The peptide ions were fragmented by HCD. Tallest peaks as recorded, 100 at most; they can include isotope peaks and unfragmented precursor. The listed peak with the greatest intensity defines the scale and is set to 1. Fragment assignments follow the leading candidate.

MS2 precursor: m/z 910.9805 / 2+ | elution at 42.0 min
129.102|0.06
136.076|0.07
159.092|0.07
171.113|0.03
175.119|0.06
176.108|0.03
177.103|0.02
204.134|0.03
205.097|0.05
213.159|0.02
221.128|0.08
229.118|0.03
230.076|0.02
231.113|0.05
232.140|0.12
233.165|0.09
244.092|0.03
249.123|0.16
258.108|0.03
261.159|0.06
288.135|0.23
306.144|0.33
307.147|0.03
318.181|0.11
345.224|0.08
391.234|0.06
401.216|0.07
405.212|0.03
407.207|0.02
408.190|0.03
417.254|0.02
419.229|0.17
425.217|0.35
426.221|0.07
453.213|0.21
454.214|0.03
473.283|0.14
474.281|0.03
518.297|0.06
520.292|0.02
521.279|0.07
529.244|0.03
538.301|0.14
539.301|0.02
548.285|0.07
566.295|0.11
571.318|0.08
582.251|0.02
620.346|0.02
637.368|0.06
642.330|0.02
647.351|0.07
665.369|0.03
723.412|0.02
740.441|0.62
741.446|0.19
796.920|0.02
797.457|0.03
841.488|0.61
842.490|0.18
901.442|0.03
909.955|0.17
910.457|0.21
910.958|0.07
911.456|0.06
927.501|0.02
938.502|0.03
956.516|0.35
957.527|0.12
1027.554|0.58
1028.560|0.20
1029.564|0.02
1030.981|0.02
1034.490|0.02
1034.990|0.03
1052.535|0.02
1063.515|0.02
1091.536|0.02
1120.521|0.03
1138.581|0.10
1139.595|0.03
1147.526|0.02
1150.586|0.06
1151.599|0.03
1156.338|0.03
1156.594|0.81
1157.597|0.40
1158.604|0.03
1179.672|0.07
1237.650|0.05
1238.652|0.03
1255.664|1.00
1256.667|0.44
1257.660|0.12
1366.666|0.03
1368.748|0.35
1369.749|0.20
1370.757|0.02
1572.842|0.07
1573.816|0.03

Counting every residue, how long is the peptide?
It contains 17 residues.

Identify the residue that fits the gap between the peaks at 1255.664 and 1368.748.
The peaks are 113.084 apart, matching leucine or isoleucine (L/I) with residue mass 113.084.

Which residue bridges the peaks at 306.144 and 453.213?
The spacing comes out at 147.069. That corresponds to phenylalanine (F), residue mass 147.068.

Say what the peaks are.
y1 +R 175.119; y2 +G 232.140; y3 +I 345.224; y4 +Q 473.283; y7 +PGI 740.441; y8 +T 841.488; y9 +D 956.516; y10 +A 1027.554; y11 +E 1156.594; y12 +V 1255.664; y13 +I 1368.748; y15 +GF 1572.842; b2 +FT 249.123; b3 +G 306.144; b4 +F 453.213; b5 +I 566.295; b6 +V 665.369; y7-NH3 723.412; y9-H2O 938.502; y11-H2O 1138.581; y12-H2O 1237.650; b2-H2O 231.113; b3-H2O 288.135; b5-H2O 548.285; b6-H2O 647.351; b10-H2O 1063.515; a2 221.128; a4 425.217; a5 538.301; a6 637.368; internal-GI 171.113; internal-GF-CO 177.103; internal-GF 205.097; internal-IV 213.159; internal-VE 229.118; internal-FI-CO 233.165; internal-FI 261.159; internal-GFI 318.181; internal-TGFI 419.229; b3 M+1 307.147; a4 M+1 426.221; b4 M+1 454.214; a5 M+1 539.301; y7 M+1 741.446; y8 M+1 842.490; y9 M+1 957.527; y10 M+1 1028.560; y10 M+2 1029.564; y11 M+1 1157.597; y11 M+2 1158.604; y12-H2O M+1 1238.652; y12 M+1 1256.667; y12 M+2 1257.660; y13 M+1 1369.749; y13 M+2 1370.757

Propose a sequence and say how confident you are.
FTGFIVEADTPGIQIGR [99%]

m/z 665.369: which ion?
m/z 665.369 is due to b6, that is, the first 6 residues (FTGFIV), charge 1+.

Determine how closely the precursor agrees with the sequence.
The computed m/z is 910.9807; the error is therefore -0.2 ppm.